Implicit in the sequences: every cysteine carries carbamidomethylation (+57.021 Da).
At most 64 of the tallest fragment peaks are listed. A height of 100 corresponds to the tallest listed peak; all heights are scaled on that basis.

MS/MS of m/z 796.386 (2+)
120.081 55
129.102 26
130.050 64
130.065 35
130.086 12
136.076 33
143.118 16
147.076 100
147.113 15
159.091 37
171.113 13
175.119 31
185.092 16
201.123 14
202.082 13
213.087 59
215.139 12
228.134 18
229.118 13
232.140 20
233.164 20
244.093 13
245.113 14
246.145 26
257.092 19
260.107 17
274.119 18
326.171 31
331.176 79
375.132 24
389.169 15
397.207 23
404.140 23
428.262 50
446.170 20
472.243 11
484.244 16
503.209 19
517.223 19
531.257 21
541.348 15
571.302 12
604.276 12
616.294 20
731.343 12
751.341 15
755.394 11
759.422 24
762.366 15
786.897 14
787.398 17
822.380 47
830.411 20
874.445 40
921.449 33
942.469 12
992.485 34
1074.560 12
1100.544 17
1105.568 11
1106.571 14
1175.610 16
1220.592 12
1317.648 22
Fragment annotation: {"147.076": "y1 +Q", "246.145": "y2 +V", "762.366": "y7", "260.107": "b2 +MQ", "375.132": "b3 +D", "446.170": "b4 +A", "731.343": "b7 +ITA", "830.411": "b8 +V", "130.050": "y1-NH3", "228.134": "y2-H2O", "229.118": "y2-NH3", "517.223": "y5-H2O", "389.169": "int SSDV", "404.140": "int NSSD"}
Best hit: MQDAITAVINSSDVQ
Certainty: near certain
Mods: none
Elemental formula: C65H110N18O26S
From protein: Allophycocyanin beta subunit apoprotein (Osc7112_3248, K9VI63)
Position in protein: 1-15
Peptide ends: one end was not made by the enzyme
Residues the ladder does not order: M1-Q2, I5-A7, I9-D13

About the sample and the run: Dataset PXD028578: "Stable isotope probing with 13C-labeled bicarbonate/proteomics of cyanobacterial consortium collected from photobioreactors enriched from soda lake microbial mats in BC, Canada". This sample is of Phormidium sp. OSCR origin. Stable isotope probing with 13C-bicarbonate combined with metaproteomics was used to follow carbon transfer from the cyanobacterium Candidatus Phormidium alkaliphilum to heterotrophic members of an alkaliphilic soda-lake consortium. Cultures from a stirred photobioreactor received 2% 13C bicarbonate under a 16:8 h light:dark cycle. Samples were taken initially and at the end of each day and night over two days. The sample: material: cell pellet; treatment: 13C-bicarbonate (2% 13C); setting: stirred photobioreactor, 16:8 h light:dark. Proteins were proteolysed with trypsin. MS2 spectra: HCD, acquired on Q Exactive.